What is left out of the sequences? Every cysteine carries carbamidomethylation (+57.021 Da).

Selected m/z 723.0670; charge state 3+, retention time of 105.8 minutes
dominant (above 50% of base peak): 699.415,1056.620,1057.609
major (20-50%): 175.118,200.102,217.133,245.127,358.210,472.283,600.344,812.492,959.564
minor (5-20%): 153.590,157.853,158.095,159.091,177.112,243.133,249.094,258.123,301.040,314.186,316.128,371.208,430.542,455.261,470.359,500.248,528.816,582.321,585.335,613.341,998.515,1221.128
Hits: {"WAIEWLAQLPFLVQPTVR": 0.90}
Modifications: none; Chemical formula: C106H159N25O24; Precursor error: -9.1 ppm; Explained intensity: 77%; Taxon: Nitrospira moscoviensis; Order taken from the database: W1-A2, W5-Q8, P15-V17
Peaks accounted for: y1 = 175.12 | y4 = 472.28 | y5 = 600.34 | y6 = 699.42 | y7 = 812.49 | y8 = 959.56 | y9 = 1056.62 | y9++ = 528.82 | b2 = 258.12 | b3 = 371.21 | b4 = 500.25 | b8 = 998.52 | y1-NH3 = 158.10 | y3-NH3 = 358.21 | y4-NH3 = 455.26 | internal-AQ = 200.10 | internal-PF-CO = 217.13 | internal-IE = 243.13 | internal-PF = 245.13 | internal-EW = 316.13 | internal-PFLVQ = 585.34 | immonium W = 159.09

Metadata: The origin of the sample is Nitrospira moscoviensis. Cleavage enzyme: trypsin. Note that the instrument was Q Exactive.